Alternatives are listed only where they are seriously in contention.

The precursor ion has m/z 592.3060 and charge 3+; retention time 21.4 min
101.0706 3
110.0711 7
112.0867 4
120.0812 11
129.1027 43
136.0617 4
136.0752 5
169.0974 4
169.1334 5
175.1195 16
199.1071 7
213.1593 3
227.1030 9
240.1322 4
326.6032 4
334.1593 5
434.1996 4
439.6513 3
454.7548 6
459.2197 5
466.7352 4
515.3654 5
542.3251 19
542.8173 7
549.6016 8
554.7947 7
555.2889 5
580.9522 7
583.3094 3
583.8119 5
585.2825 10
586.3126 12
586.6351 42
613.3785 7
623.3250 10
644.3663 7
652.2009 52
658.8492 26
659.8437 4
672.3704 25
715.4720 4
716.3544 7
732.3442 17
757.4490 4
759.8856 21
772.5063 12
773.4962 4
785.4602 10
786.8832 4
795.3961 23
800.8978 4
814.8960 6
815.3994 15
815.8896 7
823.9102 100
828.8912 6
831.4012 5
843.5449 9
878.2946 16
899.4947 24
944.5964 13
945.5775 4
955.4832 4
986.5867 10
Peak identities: 175.1195: y1; 454.7548: y7++; 554.7947: y9++; 623.3250: y10++; 658.8492: y11++; 716.3544: y12++; 759.8856: y13++; 795.3961: y14++; 823.9102: y15++; 459.2197: b5; 334.1593: b7++; 434.1996: b9++; 800.8978: b15++; 613.3785: y5-NH3; 786.8832: y14-NH3++; 814.8960: y15-H2O++; 815.3994: y15-NH3++; 169.0974: b2-NH3; 240.1322: b3-NH3; 586.3126: precursor-H2O+++; 586.6351: precursor-NH3+++; 213.1593: int(LV); 110.0711: immonium H; 112.0867: immonium R-NH3; 120.0812: immonium F
Call: KGASDAHAEFMSLVRR
ID confidence: 99%
Modified residues: none
Molecular formula: C75H123N25O23S
Monoisotopic mass: 1773.8944 Da
Precursor mass error: +1.0 ppm
Matched intensity: 47%
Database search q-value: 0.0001
Precursor neutral mass: 1773.896 Da
Residues whose order the peaks leave open: A8-E9, F10-R15

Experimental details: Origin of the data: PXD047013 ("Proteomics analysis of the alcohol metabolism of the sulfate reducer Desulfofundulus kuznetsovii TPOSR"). Species sampled: Desulfofundulus sp. TPOSR. Conditions of this sample: strain: TPOSR (DSM 110707); genome: GCF_011393055.1; material: cells; treatment: lactate (20 mM) as electron donor; time: mid-exponential phase. The proteins were cleaved with trypsin. Data were collected with HCD fragmentation on Orbitrap Exploris 480.